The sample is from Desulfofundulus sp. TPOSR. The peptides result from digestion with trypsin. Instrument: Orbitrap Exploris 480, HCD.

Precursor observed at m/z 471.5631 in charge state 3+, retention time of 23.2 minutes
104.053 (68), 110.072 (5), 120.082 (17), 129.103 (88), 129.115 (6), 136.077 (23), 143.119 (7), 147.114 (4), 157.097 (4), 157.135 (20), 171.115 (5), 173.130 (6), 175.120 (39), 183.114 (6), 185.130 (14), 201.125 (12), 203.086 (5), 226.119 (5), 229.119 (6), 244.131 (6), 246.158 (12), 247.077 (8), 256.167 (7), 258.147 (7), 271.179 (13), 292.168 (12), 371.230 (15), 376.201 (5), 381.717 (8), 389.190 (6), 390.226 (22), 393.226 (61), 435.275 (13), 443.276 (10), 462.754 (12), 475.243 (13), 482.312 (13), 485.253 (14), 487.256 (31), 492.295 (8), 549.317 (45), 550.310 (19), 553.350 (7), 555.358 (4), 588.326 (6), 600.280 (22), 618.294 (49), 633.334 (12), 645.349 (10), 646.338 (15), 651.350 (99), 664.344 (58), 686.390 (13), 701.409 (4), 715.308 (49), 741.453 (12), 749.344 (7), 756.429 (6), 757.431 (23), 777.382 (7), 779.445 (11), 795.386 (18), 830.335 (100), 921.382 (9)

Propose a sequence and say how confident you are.
KESAAMMDGVFAR [99%]

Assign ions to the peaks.
175.120 = y(1) | 246.158 = y(2) | 393.226 = y(3) | 492.295 = y(4) | 549.317 = y(5) | 664.344 = y(6) | 795.386 = y(7) | 258.147 = b(2) | 487.256 = b(5) | 244.131 = b(5)(2+) | 618.294 = b(6) | 749.344 = b(7) | 921.382 = b(9) | 376.201 = y(3)-NH3 | 646.338 = y(6)-H2O | 777.382 = y(7)-H2O | 389.190 = y(7)-H2O(2+) | 600.280 = b(6)-H2O | 104.053 = immonium M | 120.082 = immonium F | 129.115 = immonium R

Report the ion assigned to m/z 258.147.
The peak at m/z 258.147 is b(2): the first 2 residues (KE), charge 1+.

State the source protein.
Xaa-Pro aminopeptidase (SAMN02745219_00185, A0A1M6ALP3, Desulfofundulus thermosubterraneus), residues 146 to 158.